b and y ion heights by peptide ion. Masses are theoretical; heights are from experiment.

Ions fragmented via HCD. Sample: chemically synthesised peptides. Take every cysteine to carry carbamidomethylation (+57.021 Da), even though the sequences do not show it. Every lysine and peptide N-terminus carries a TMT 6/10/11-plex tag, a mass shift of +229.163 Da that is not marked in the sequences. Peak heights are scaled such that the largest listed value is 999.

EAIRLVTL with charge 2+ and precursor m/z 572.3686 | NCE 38
132.102 180 y1+
233.150 899 y2+
301.205 40 y5++
332.218 30 y3+
350.221 999 b4++
359.213 420 b1+
393.266 50 y7++
406.763 270 b5++
430.250 490 b2+
456.297 470 b6++
506.821 450 b7++
543.334 420 b3+
601.403 90 y5+
699.435 20 b4+
714.487 90 y6+
785.524 320 y7+
812.519 30 b5+
911.588 30 b6+

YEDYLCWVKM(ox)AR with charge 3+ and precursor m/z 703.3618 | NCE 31
175.119 333 y1+
637.303 999 b3+
736.391 666 y9++
800.366 333 b4+
858.447 333 b9++
913.450 333 b5+
967.483 166 b11++
1073.481 333 b6+

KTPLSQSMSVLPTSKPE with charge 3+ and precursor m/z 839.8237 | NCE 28
245.113 70 y2+
344.742 20 b2++
444.255 200 y6++
449.810 30 b4++
493.326 30 b5++
500.797 60 y7++
557.355 100 b6++
587.428 10 b1+
600.871 180 b7++
602.371 30 y3+
666.391 190 b8++
688.476 20 b2+
689.403 50 y4+
709.908 490 b9++
759.442 759 b10++
766.913 30 y12++
790.451 70 y5+
815.984 999 b11++
887.504 929 y6+
985.645 10 b5+
1000.588 180 y7+
1099.656 30 y8+
1137.179 10 b15++
1186.688 60 y9+
1418.808 10 b9+
1517.876 20 b10+
1630.960 20 b11+

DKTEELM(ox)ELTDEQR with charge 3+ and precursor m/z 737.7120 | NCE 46
175.119 829 y1+
303.178 999 y2+
345.197 500 b1+
351.731 80 b2++
402.255 120 b3++
432.220 799 y3+
466.776 639 b4++
531.298 979 b5++
547.247 190 y4+
587.840 340 b6++
648.295 140 y5+
661.357 20 b7++
702.455 50 b2+
761.379 200 y6+
803.503 30 b3+
890.421 120 y7+
932.545 80 b4+
1061.588 110 b5+
1174.672 30 b6+

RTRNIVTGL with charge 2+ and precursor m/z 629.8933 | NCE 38
132.102 222 y1+
189.123 533 y2+
290.171 488 y3+
379.235 910 b4++
386.271 511 b1+
389.239 89 y4+
435.777 644 b5++
485.311 843 b6++
535.835 355 b7++
564.346 999 b8++
643.420 133 b3+
757.463 44 b4+
772.468 178 y7+
873.515 555 y8+

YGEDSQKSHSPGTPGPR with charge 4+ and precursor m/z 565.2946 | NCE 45
175.119 430 y1+
213.627 100 y4++
272.172 130 y2+
329.193 190 y3+
393.234 210 b1+
426.246 759 y4+
450.255 160 b2+
527.294 100 y5+
579.298 340 b3+
584.315 380 y6+
633.840 519 b7++
677.356 410 b8++
681.368 999 y7+
694.325 779 b4+
739.407 60 y12++
745.886 60 b9++
768.400 290 y8+
781.357 140 b5+
905.459 60 y9+
909.415 150 b6+